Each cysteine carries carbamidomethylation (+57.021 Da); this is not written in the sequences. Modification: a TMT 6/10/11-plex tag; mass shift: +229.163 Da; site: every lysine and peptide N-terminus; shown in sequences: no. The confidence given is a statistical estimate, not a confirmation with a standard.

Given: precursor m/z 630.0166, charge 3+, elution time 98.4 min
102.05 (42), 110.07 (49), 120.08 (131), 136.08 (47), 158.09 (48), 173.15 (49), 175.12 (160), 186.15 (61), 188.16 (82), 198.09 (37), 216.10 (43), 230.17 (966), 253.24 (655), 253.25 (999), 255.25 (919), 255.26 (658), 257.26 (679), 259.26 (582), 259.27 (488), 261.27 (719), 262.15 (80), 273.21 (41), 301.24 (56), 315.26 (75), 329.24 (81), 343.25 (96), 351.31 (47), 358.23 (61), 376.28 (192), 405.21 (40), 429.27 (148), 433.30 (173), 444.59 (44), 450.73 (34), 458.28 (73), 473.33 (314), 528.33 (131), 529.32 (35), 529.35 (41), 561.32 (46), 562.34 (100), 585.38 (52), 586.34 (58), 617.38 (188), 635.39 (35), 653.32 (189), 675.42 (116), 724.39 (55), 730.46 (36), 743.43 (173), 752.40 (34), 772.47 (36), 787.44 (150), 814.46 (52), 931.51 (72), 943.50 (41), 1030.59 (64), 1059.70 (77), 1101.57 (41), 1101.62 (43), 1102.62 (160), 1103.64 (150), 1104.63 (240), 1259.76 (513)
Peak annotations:
102.05 Imm-E
110.07 Imm-H
120.08 Imm-F
230.17 intact tag
376.28 y1
405.21 b6^2
433.30 y2
562.34 y3
653.32 b4
675.42 y4
724.39 a5
752.40 b5
Peptide candidates:
1) DHGNVGGTFVLEGK - 90%
Chemical formula: C78[13C]8H136N20[15N]2O25 | Theoretical neutral mass: 1887.0256 Da | Precursor error: +1.3 ppm | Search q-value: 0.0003 | From protein: Methyltransferase FkbM domain-containing protein (MGAL_10B079460, A0A8B6DT32) | Taxon: Mytilus galloprovincialis | Precursor neutral mass: 1887.028 Da

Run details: The material is from Mytilus galloprovincialis. The enzyme used for digestion was trypsin. MS/MS acquired on LTQ Orbitrap Elite.